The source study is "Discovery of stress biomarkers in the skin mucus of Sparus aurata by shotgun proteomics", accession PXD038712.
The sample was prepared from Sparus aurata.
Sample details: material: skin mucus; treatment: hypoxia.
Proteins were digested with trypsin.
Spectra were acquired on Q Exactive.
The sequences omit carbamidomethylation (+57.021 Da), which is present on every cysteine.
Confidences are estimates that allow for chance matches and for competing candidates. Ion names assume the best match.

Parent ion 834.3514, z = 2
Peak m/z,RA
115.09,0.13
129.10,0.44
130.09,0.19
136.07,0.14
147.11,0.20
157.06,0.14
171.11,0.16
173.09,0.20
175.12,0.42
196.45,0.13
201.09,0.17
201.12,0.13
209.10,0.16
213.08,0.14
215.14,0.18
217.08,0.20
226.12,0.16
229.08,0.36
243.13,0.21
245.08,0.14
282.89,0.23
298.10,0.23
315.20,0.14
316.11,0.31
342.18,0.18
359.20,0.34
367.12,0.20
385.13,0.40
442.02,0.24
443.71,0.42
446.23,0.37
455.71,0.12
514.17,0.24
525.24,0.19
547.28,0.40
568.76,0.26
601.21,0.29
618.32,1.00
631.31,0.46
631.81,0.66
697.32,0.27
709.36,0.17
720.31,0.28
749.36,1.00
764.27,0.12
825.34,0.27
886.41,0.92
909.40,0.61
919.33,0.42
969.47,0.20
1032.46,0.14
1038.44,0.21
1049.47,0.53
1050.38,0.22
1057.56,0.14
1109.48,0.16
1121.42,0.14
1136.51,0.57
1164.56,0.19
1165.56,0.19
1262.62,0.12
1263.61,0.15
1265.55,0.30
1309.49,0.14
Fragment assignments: 175.12 [y1] | 359.20 [y3] | 446.23 [y4] | 547.28 [y5] | 618.32 [y6] | 749.36 [y7] | 886.41 [y8] | 443.71 [y8 2+] | 1049.47 [y9] | 525.24 [y9 2+] | 1136.51 [y10] | 568.76 [y10 2+] | 1265.55 [y11] | 720.31 [y13 2+] | 229.08 [b2] | 316.11 [b3] | 919.33 [b8] | 1050.38 [b9] | 1121.42 [b10] | 1309.49 [b12] | 342.18 [y3-NH3] | 298.10 [b3-H2O] | 385.13 [b4-H2O] | 514.17 [b5-H2O] | 601.21 [b6-H2O] | 764.27 [b7-H2O] | 201.09 [a2] | 825.34 [p-H2O 2+] | 173.09 [int AT] | 217.08 [int SE] | 136.07 [Y immonium]
Assignment: (ac)-ADSSESYHMATSPSR
Posterior probability: 99%
Share of listed intensity explained: 61%
Bonds covered: 12 of 14
Protein match: DNA replication licensing factor MCM2 (MCM2, A0A671WCC9)
Protein positions: 2-16
Taxon: Sparus aurata
Observed mass: 1666.688 Da
Residues the ladder does not order: A1-D2, P13-S14